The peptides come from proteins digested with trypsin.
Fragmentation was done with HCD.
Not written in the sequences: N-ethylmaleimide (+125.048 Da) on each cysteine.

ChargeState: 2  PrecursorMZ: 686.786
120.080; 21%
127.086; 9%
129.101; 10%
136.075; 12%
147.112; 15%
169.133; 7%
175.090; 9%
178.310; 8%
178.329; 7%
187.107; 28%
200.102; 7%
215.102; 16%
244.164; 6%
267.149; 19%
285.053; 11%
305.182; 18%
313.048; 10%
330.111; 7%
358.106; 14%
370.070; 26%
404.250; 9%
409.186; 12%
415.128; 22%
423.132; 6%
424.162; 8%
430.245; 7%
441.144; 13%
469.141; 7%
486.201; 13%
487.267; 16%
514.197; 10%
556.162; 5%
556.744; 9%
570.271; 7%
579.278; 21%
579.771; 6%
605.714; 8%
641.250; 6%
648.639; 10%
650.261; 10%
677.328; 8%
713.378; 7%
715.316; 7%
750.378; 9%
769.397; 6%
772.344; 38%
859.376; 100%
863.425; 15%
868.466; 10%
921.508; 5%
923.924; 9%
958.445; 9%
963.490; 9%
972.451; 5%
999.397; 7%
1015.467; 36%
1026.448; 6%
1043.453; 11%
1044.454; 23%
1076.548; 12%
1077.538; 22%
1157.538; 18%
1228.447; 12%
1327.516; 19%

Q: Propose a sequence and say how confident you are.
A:
1. CEGVSGCGPWK 99%

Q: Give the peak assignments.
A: 129.101: y1-H2O+; 147.112: y1+; 330.111: a2+; 358.106: b2+; 415.128: b3+; 430.245: y3+; 486.201: a4+; 487.267: y4+; 514.197: b4+; 715.316: y5+; 772.344: y6+; 859.376: y7+; 958.445: y8+; 1015.467: y9+

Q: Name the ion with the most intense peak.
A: The identity of the m/z 859.376 peak is y7+: the last 7 residues (SGCGPWK), charge 1+.

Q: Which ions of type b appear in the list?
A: b2, b3 and b4.

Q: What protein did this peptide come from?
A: Calnexin (Rt10032_c02g1008, A0A511K9H1, Rhodotorula toruloides), residues 321 to 331; it is shared, with other genes numbering 2.